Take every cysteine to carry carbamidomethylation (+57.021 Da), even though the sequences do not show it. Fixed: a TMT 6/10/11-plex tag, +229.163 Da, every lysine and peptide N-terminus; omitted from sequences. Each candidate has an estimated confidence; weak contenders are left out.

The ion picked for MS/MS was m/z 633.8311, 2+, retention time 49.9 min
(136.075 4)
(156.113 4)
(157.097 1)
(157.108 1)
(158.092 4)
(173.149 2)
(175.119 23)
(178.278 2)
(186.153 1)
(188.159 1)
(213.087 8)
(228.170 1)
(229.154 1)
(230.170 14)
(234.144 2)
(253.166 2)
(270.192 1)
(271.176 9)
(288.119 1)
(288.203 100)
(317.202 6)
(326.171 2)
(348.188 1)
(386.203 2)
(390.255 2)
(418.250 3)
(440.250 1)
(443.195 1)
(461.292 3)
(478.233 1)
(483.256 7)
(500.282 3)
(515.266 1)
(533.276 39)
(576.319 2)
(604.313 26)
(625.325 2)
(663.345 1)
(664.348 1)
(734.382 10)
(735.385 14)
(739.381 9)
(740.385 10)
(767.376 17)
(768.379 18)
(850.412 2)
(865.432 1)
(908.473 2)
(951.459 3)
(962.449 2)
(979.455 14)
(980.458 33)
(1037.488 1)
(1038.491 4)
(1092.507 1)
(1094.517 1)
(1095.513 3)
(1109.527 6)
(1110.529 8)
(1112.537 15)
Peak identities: 175.119 (y1 +R), 288.203 (y2 +L), 500.282 (y4 +PD), 663.345 (y5 +Y), 734.382 (y6 +A), 317.202 (b1 +S), 418.250 (b2 +T), 533.276 (b3 +D), 604.313 (b4 +A), 767.376 (b5 +Y), 979.455 (b7 +PD), 157.108 (y1-H2O), 158.092 (y1-NH3), 270.192 (y2-H2O), 271.176 (y2-NH3), 386.203 (y3-NH3), 483.256 (y4-NH3), 515.266 (b3-H2O), 390.255 (a2), 576.319 (a4), 739.381 (a5), 951.459 (a7), 213.087 (int PD), 288.119 (int TDA), 326.171 (int PDL), 136.075 (imm Y), 230.170 (intact tag)
Leading candidate: STDAYPDLR, high, 99%
Matched intensity: 68%; Bonds covered: 7 of 8; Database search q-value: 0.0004; Observed mass: 1265.648 Da; Cleavage: one end was not made by the enzyme; Stretches of unproven order: P6-D7

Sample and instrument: Species listed for the study: Canis lupus familiaris and Angiostrongylus vasorum. ProteoMiner enrichment, reduction/alkylation, TMT10plex N-terminal labelling, pooling, trypsin digestion, HPG-ALD polymer negative selection (TAILS), C18 cleanup; nanoLC C18 Orbitrap Fusion Lumos DDA, HCD, positive mode. Experimental condition: material: plasma (citrate); health: healthy; tmt channels: Angiostrongylus vasorum ESP-treated and PBS control, 5 dogs each; extract: post-polymer N-terminal peptides (TAILS). The peptides result from digestion with trypsin. Spectra were recorded on Orbitrap Fusion Lumos using HCD fragmentation.